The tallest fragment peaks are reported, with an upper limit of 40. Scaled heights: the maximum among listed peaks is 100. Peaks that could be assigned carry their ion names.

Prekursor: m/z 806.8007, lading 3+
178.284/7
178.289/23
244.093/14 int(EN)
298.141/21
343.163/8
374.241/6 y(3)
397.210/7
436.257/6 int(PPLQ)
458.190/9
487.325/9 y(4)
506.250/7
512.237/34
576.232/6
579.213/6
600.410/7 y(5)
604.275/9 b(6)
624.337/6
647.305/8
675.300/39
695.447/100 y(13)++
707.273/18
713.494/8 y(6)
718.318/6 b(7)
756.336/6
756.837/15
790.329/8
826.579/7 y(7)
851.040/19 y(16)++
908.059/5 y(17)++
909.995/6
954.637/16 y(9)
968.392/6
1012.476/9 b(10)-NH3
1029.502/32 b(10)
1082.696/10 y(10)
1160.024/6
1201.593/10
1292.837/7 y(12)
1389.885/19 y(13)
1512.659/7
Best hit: AENAAFNPTLPPLQGALILLNLK [99%]
PTMs: none
Chemical formula: C112H184N28O31
Monoisotopic mass: 2417.3682 Da
Share of listed intensity explained: 52%
Bonds covered: 11 of 22
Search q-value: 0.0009
Source protein: Cytidine deaminase (cdd, Q8X648)
Protein's organism: Escherichia coli
Measured neutral mass: 2417.380 Da
Peptide ends: one end was not made by the enzyme

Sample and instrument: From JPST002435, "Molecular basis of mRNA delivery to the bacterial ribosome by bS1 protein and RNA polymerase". The sample was obtained from Escherichia coli. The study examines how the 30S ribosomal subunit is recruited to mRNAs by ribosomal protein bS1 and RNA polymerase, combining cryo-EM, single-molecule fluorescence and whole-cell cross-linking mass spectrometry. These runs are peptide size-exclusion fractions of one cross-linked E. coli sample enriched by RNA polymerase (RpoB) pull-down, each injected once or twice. The peptides result from digestion with trypsin. Which instrument and fragmentation? Orbitrap Fusion Lumos and HCD.